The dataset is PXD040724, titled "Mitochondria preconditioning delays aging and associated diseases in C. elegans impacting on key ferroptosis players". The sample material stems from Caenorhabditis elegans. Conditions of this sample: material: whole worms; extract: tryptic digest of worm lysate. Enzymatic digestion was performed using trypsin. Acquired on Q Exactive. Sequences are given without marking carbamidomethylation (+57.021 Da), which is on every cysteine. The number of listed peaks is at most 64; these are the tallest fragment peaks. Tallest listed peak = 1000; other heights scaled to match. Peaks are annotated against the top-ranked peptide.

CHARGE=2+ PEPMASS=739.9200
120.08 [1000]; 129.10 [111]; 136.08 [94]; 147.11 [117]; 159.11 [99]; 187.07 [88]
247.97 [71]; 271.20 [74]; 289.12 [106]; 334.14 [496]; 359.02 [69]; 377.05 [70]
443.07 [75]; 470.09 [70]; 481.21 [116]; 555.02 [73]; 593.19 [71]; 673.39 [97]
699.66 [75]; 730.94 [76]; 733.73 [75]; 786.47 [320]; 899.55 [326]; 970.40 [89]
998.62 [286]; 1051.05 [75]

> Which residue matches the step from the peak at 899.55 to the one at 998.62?
The interval measures 99.07 and matches valine (V), residue mass 99.07.

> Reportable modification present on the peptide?
Modifications to report: none.

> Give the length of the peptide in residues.
Length: 13 residues.

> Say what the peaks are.
y1 at 147.11; y6 at 673.39; y7 at 786.47; y8 at 899.55; y9 at 998.62; b2 at 187.07; b3 at 334.14; b4 at 481.21; y1-H2O at 129.10; immonium F at 120.08

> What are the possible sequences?
DAFFVIINGILEK
Estimated confidence: high, 99%

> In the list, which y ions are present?
y1, y6, y7, y8 and y9.

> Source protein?
glutathione transferase (gst-26, Q9NAB4), residues 133 to 145.